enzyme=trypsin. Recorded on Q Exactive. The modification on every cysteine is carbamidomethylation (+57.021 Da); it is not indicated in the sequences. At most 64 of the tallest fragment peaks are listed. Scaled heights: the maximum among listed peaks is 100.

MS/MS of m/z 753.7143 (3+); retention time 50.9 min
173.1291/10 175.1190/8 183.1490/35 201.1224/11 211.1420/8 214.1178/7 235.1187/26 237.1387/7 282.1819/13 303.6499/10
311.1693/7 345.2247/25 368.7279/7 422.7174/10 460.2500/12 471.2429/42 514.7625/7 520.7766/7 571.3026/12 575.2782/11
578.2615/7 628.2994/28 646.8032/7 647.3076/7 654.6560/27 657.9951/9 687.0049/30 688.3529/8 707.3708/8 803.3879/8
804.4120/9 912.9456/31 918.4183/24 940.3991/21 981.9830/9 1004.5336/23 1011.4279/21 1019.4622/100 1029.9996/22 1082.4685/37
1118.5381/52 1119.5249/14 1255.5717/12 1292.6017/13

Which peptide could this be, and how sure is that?
1. ISPHDLDLLHVTDDIDDAVR | 99%

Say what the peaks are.
175.1190: y1, 345.2247: y3, 460.2500: y4, 575.2782: y5, 688.3529: y6, 803.3879: y7, 918.4183: y8, 1019.4622: y9, 1118.5381: y10, 1255.5717: y11, 628.2994: y11(2+), 912.9456: y16(2+), 654.6560: y17(3+), 1029.9996: y18(2+), 687.0049: y18(3+), 201.1224: b2, 1004.5336: b9, 571.3026: b10(2+), 173.1291: a2, 235.1187: PH internal